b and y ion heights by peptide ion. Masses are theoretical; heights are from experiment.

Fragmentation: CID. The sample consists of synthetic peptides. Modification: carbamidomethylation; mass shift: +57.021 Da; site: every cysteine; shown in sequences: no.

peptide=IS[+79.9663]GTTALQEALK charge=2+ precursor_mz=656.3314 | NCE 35
{260.197, 16} y2
{281.090, 9} b2
{331.234, 29} y3
{338.111, 3} b3
{351.213, 2} y6++
{386.732, 1} y7++
{437.256, 1} y8++
{439.159, 12} b4
{460.277, 64} y4
{540.207, 9} b5
{588.335, 84} y5
{599.789, 27} y11++
{611.244, 12} b6
{701.419, 100} y6
{724.328, 6} b7
{772.456, 70} y7
{852.386, 9} b8
{873.504, 60} y8
{974.552, 6} y9
{981.429, 7} b9
{1031.573, 35} y10
{1052.466, 12} b10
{1165.550, 16} b11
{1198.572, 8} y11

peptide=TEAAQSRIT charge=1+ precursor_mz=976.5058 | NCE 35
{302.135, 2} b3
{373.172, 3} b4
{389.251, 4} y3
{476.283, 3} y4
{501.230, 5} b5
{588.262, 2} b6
{675.378, 2} y6
{744.363, 53} b7
{746.416, 100} y7
{857.448, 67} b8
{875.458, 34} y8

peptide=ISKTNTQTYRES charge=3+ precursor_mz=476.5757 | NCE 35
{201.123, 6} b2
{215.637, 2} b4++
{235.092, 1} y2
{323.182, 3} b6++
{328.156, 5} y5++
{329.218, 8} b3
{387.211, 19} b7++
{391.194, 7} y3
{392.185, 6} y6++
{430.266, 7} b4
{437.735, 11} b8++
{499.731, 1} y8++
{519.267, 3} b9++
{544.309, 4} b5
{550.254, 6} y9++
{554.257, 25} y4
{597.317, 12} b10++
{614.302, 26} y10++
{645.357, 8} b6
{655.305, 41} y5
{657.818, 100} y11++
{661.839, 30} b11++
{773.415, 2} b7
{783.363, 3} y6

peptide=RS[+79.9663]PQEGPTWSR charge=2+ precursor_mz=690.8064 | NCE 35
{262.151, 4} y2
{324.107, 53} b2
{339.634, 1} b5++
{368.145, 1} b6++
{416.671, 2} b7++
{448.230, 6} y3
{467.195, 1} b8++
{480.730, 2} y8++
{529.257, 4} y9++
{549.278, 13} y4
{560.235, 2} b9++
{603.751, 3} b10++
{612.756, 3} y10++
{646.331, 18} y5
{678.261, 35} b5
{703.352, 67} y6
{735.282, 6} b6
{832.395, 14} y7
{933.383, 2} b8
{960.453, 2} y8
{1057.506, 100} y9
{1119.462, 4} b9
{1206.494, 5} b10
{1224.505, 2} y10

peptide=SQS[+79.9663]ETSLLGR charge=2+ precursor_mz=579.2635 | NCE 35
{175.119, 19} y1
{216.098, 54} b2
{232.140, 100} y2
{323.698, 1} y6++
{345.224, 94} y3
{383.096, 10} b3
{388.219, 1} y7++
{458.309, 51} y4
{471.718, 5} y8++
{512.139, 13} b4
{535.748, 13} y9++
{545.341, 96} y5
{613.187, 45} b5
{646.388, 80} y6
{700.219, 6} b6
{775.431, 49} y7
{813.303, 14} b7
{926.387, 22} b8
{942.429, 88} y8
{983.408, 21} b9

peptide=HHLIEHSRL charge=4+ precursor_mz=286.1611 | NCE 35
{138.066, 47} b2++
{188.121, 2} y3++
{194.608, 4} b3++
{214.450, 2} y5+++
{251.150, 4} b4++
{252.145, 4} y6+++
{256.651, 87} y4++
{275.125, 100} b2
{315.672, 9} b5++
{321.172, 13} y5++
{335.526, 5} y8+++
{337.514, 36} b8+++
{375.235, 62} y3
{377.714, 76} y6++
{384.201, 5} b6++
{388.209, 11} b3
{434.256, 25} y7++
{512.294, 4} y4

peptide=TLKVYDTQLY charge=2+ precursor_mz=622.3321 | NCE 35
{182.081, 10} y1
{215.139, 5} b2
{295.165, 18} y2
{343.234, 12} b3
{411.224, 2} b7++
{423.224, 10} y3
{442.302, 8} b4
{475.253, 17} b8++
{515.266, 2} y8++
{524.271, 10} y4
{531.795, 100} b9++
{605.366, 30} b5
{639.298, 9} y5
{720.393, 18} b6
{802.362, 8} y6
{821.440, 10} b7
{901.430, 10} y7
{949.499, 45} b8
{1029.525, 11} y8
{1062.583, 38} b9

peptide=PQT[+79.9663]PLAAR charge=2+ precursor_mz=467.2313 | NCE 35
{175.119, 5} y1
{215.642, 1} y4++
{226.119, 14} b2
{246.156, 4} y2
{264.169, 1} y5++
{317.193, 7} y3
{407.133, 54} b3
{418.705, 89} y7++
{430.277, 4} y4
{527.330, 100} y5
{617.269, 1} b5
{708.344, 4} y6
{759.344, 1} b7

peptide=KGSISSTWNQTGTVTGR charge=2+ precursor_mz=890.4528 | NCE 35
{333.188, 18} y3
{386.240, 12} b4
{410.220, 6} y8++
{424.219, 3} b8++
{432.257, 21} y4
{467.241, 3} y9++
{473.272, 3} b5
{481.241, 3} b9++
{533.304, 9} y5
{545.270, 3} b10++
{560.304, 12} b6
{590.326, 41} y6
{624.304, 3} b12++
{661.352, 12} b7
{674.828, 6} b13++
{691.373, 62} y7
{697.837, 6} y13++
{724.362, 6} b14++
{774.886, 15} b15++
{803.397, 15} b16++
{819.432, 44} y8
{826.405, 100} y16++
{847.431, 41} b8
{933.475, 82} y9
{961.474, 12} b9
{1089.532, 15} b10
{1119.554, 82} y10
{1190.580, 15} b11
{1220.602, 47} y11
{1247.601, 6} b12
{1307.634, 50} y12
{1348.649, 6} b13
{1394.666, 91} y13
{1447.718, 15} b14
{1507.750, 9} y14
{1548.765, 3} b15
{1594.782, 6} y15
{1605.787, 9} b16
{1651.803, 12} y16

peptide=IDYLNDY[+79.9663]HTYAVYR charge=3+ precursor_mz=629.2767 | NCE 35
{229.118, 8} b2
{338.182, 3} y2
{386.703, 1} y6++
{392.182, 14} b3
{437.251, 4} y3
{455.233, 4} y7++
{505.266, 5} b4
{508.288, 9} y4
{557.716, 3} b8++
{576.747, 29} y8++
{608.240, 8} b9++
{619.309, 15} b5
{634.261, 1} y9++
{671.351, 5} y5
{689.771, 5} b10++
{691.282, 75} y10++
{725.290, 2} b11++
{734.336, 7} b6
{747.824, 39} y11++
{772.399, 4} y6
{774.824, 3} b12++
{829.356, 100} y12++
{856.356, 1} b13++
{886.869, 43} y13++

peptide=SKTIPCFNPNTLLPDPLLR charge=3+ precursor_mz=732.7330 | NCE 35
{288.203, 2} y2
{355.713, 7} y6++
{401.287, 3} y3
{412.255, 5} y7++
{417.713, 1} b7++
{468.797, 1} y8++
{474.734, 3} b8++
{498.340, 12} y4
{519.321, 2} y9++
{523.260, 2} b9++
{527.319, 4} b5
{576.343, 1} y10++
{580.282, 2} b10++
{613.367, 5} y5
{624.869, 21} y11++
{630.806, 8} b11++
{687.349, 27} b6
{710.420, 100} y6
{743.890, 8} b13++
{755.425, 3} y13++
{792.416, 3} b14++
{823.504, 32} y7
{834.418, 2} b7
{835.440, 3} y14++
{849.930, 4} b15++
{883.967, 3} y15++
{898.456, 17} b16++
{936.588, 8} y8
{940.509, 3} y16++
{948.461, 14} b8
{954.998, 11} b17++
{991.032, 2} y17++
{1011.540, 6} b18++
{1037.635, 2} y9
{1055.080, 1} y18++
{1159.556, 1} b10
{1248.731, 1} y11
{1486.772, 3} b13

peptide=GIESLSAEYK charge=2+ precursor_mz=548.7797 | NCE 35
{171.113, 16} b2
{300.155, 11} b3
{310.176, 18} y2
{355.690, 1} y6++
{387.187, 8} b4
{399.206, 3} y7++
{439.219, 20} y3
{463.727, 44} y8++
{500.271, 34} b5
{510.256, 31} y4
{520.269, 10} y9++
{587.304, 13} b6
{597.288, 100} y5
{658.341, 7} b7
{710.372, 20} y6
{787.383, 10} b8
{797.404, 55} y7
{926.447, 62} y8
{950.447, 10} b9